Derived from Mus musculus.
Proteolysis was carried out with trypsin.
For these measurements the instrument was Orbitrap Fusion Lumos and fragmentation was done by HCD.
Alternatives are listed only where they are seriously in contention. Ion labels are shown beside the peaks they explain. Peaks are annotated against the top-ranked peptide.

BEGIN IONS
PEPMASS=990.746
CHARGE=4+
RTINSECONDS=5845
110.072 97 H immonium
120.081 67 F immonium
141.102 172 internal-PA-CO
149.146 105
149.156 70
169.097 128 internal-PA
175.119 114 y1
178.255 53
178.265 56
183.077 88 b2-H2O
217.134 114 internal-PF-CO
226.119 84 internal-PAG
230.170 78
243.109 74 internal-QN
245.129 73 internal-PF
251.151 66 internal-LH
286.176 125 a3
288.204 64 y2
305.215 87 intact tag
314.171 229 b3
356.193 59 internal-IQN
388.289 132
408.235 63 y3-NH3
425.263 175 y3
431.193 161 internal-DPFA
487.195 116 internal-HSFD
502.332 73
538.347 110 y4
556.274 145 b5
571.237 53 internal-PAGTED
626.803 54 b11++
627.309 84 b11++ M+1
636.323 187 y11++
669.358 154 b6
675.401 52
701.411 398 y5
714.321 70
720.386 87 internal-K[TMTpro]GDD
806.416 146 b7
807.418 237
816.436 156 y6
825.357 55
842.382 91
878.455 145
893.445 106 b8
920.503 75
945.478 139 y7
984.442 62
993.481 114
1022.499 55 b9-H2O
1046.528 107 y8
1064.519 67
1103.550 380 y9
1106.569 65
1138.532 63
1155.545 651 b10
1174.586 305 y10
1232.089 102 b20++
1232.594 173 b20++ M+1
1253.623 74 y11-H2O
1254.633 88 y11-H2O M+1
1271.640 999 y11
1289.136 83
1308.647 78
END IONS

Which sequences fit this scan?
[Acetyl]-SAIQNLHSFDPFADASK[TMTpro]GDDLLPAGTEDYIHIR, probability 0.99

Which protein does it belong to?
Eukaryotic translation initiation factor 1 (Eif1, P48024), residues 2 to 34.

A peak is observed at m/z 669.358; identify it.
The ion b6 gives the peak at m/z 669.358; it corresponds to the first 6 residues (SAIQNL), charge 1+.